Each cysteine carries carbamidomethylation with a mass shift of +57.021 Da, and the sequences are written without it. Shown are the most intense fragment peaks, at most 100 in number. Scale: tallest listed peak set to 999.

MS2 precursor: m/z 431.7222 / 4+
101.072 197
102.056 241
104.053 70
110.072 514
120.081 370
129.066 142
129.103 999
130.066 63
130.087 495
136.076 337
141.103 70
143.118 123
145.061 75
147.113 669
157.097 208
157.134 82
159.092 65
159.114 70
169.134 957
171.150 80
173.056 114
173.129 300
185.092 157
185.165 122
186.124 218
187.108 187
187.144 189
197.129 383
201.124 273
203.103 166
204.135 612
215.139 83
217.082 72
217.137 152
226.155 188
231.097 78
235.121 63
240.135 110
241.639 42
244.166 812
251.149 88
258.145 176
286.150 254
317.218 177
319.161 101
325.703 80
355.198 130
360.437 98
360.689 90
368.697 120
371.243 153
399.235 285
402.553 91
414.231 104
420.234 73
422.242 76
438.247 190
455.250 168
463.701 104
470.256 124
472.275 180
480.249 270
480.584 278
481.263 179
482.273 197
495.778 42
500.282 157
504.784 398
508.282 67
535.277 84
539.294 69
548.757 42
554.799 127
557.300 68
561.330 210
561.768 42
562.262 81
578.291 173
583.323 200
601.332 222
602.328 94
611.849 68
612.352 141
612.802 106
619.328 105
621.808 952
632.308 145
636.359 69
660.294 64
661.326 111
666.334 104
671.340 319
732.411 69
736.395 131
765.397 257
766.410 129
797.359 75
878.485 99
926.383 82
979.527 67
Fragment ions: 147.113 (y1 +K) | 204.135 (y2 +G) | 317.218 (y3 +L) | 159.114 (y3++) | 583.323 (y5 +HE) | 470.256 (y8++ +AER) | 578.291 (y10++ +SE) | 621.808 (y11++ +S) | 671.340 (y12++ +V) | 480.249 (y13+++ +P) | 360.437 (y13++++) | 173.056 (b2 +DG) | 129.103 (y1-H2O) | 130.087 (y1-NH3) | 186.124 (y2-H2O) | 187.108 (y2-NH3) | 612.802 (y11-H2O++) | 145.061 (a2) | 258.145 (a3) | 102.056 (imm. E) | 110.072 (imm. H) | 360.689 (y13++++ isotope) | 480.584 (y13+++ isotope)
Peptide: DGIPVSSEAERHELGK (prob. 99%)
Formula: C72H118N22O27
Monoisotopic mass: 1722.8537 Da
Precursor error: +3.5 ppm
Share of listed intensity explained: 37%
Bonds covered: 10 of 15
From protein: Endoplasmic reticulum-Golgi intermediate compartment protein 3 (ERGIC3, Q9Y282)
Location: 111-126

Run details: Sample from Homo sapiens. The sample: method: Q Exactive, LC-MS/MS. Digestion protease: trypsin. Fragmentation technique: HCD.